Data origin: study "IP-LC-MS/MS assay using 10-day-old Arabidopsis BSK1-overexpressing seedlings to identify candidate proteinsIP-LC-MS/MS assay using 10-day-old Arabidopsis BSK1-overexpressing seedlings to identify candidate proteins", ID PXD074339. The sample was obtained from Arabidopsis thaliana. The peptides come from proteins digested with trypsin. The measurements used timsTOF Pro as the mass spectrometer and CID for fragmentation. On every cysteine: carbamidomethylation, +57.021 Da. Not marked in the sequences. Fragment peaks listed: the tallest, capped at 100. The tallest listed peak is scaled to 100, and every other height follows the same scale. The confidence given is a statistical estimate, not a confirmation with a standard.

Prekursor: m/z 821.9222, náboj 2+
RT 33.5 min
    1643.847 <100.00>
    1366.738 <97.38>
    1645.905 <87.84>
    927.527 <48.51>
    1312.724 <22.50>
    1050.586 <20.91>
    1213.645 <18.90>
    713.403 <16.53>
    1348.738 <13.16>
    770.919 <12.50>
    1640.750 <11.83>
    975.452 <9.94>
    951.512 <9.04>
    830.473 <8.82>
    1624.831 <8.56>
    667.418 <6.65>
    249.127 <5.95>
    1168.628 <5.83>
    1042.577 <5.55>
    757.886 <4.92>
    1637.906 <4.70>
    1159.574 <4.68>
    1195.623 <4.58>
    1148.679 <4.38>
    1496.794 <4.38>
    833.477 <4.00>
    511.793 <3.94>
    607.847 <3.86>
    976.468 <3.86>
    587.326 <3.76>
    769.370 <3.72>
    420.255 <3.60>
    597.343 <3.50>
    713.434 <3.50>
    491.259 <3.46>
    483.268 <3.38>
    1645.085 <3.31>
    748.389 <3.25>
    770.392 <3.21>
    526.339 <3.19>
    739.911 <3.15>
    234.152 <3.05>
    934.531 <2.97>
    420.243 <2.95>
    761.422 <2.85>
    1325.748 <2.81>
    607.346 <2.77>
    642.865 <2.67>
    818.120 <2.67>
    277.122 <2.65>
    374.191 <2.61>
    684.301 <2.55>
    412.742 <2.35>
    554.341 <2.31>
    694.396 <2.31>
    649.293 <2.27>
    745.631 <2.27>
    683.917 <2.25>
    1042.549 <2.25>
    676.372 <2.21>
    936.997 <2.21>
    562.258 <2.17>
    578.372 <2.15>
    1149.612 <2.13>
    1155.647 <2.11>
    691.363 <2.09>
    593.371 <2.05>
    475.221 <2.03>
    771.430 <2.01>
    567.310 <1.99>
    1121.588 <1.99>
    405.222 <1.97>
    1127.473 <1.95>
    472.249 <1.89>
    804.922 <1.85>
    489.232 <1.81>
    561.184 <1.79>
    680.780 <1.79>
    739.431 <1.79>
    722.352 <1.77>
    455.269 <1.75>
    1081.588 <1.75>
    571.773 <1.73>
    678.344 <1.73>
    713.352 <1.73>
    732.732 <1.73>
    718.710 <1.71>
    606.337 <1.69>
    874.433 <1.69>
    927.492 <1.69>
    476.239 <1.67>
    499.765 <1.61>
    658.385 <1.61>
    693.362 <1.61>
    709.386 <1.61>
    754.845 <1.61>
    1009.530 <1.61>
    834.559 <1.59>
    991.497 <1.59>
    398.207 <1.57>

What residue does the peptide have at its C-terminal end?
Lysine, written K.

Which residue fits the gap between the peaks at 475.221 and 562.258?
Gap 87.037: serine (S), residue mass 87.032.

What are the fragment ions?
y4 at 420.243, y8 at 833.477, y9 +T at 934.531, y10 +F at 1081.588, y11 +S at 1168.628, y13 +PT at 1366.738, y14²⁺ +E at 748.389, b2 +FE at 277.122, b4 +PT at 475.221, b5 +S at 562.258, y13-H2O at 1348.738, a2 at 249.127

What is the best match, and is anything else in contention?
FEPTSFTVKADSVSK
Reliability: 0.98

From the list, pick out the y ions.
y4, y8, y9, y10, y11, y13 and y14.

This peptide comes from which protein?
Oxygen-evolving enhancer protein 1-1, chloroplastic (PSBO1, P23321), residues 138 to 152; the same sequence is also encoded elsewhere (other genes: 5).